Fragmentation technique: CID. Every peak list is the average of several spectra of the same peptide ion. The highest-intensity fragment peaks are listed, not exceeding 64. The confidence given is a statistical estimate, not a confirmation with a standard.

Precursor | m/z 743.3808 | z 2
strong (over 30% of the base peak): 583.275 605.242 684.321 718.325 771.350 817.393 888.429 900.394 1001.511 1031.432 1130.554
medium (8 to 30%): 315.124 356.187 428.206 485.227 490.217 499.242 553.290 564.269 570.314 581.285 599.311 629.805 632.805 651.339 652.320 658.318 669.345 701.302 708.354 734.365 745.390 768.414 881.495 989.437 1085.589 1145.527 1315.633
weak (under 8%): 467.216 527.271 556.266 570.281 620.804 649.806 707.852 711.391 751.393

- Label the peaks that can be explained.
  490.217,y4
605.242,y5
718.325,y6
817.393,y7
888.429,y8
1001.511,y9
1130.554,y10
629.805,y11++
1315.633,y12
658.318,y12++
707.852,y13++
356.187,b4
485.227,b5
669.345,b7
768.414,b8
881.495,b9
701.302,y6-NH3
620.804,y11-H2O++
649.806,y12-NH3++
467.216,b5-H2O
581.285,b6-NH3
651.339,b7-H2O
652.320,b7-NH3
751.393,b8-NH3
734.365,precursor-H2O++
315.124,GQE internal
428.206,GQEL internal
708.354,y13++ iso1

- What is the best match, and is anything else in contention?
    AVGQELAVLDEEGR [99%]

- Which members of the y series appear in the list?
  y4, y5, y6, y7, y8, y9, y10, y11, y12 and y13.